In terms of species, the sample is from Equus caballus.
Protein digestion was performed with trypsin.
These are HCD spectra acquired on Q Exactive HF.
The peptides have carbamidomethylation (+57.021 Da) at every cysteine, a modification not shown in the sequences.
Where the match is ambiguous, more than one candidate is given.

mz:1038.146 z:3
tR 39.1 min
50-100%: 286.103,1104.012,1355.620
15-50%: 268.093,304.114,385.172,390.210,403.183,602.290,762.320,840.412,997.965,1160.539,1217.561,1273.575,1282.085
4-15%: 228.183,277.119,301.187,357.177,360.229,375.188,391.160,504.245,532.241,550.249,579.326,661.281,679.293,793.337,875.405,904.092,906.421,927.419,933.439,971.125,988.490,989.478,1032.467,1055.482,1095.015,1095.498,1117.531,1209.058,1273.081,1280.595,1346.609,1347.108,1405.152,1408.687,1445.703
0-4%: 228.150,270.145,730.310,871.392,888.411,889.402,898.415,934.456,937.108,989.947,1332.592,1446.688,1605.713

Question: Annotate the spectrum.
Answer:
390.21	y3 +NTR
602.29	y5 +PD
762.32	y6 +C
875.41	y7 +L
988.49	y8 +L
1117.53	y9 +E
1280.60	y10 +Y
1408.69	y11 +K
840.41	y13^2+ +RD
933.44	y15^2+ +AD
997.97	y16^2+ +E
1055.48	y17^2+ +D
1104.01	y18^2+ +P
1160.54	y19^2+ +L
1217.56	y20^2+ +N
1282.09	y21^2+ +E
1355.62	y22^2+ +F
1405.15	y23^2+ +V
937.11	y23^3+
304.11	b3 +DST
403.18	b4 +V
550.25	b5 +F
679.29	b6 +E
793.34	b7 +N
906.42	b8 +L
1095.50	y18-17^2+
1209.06	y20-17^2+
1273.08	y21-18^2+
1273.58	y21-17^2+
1346.61	y22-18^2+
1347.11	y22-17^2+
1446.69	y24-18^2+
286.10	b3-18
385.17	b4-18
532.24	b5-18
661.28	b6-18
888.41	b8-18
889.40	b8-17
375.19	a4
1032.47	precursor-17^3+
277.12	int(FE)
357.18	int(ENL)
391.16	int(FEN)
504.25	int(FENL)

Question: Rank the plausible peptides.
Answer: DSTVFENLPDEADRDKYELLCPDNTR
Confidence in the match: very high
Competing matches: none in contention